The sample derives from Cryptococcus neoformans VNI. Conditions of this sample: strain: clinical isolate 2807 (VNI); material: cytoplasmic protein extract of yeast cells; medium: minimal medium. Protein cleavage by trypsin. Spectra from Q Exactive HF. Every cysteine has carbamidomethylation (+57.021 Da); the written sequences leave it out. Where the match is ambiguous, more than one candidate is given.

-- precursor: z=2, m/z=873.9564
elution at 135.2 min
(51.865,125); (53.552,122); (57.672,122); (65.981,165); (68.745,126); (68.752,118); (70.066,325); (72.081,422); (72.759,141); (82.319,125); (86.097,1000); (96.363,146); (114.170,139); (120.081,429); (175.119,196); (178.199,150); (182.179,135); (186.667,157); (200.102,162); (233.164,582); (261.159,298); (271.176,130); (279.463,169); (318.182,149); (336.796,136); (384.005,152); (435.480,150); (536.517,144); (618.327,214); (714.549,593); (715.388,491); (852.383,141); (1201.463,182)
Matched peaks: 175.119: y1 +R, 715.388: y6, 261.159: b2 +FI, 318.182: b3 +G, 618.327: b6 +SNV, 233.164: a2, 200.102: internal-QA, 70.066: imm P, 72.081: imm V, 86.097: imm L/I, 120.081: imm F
Interpretation: FIGSNVLDWPLQAMR
ID confidence: about even, 45%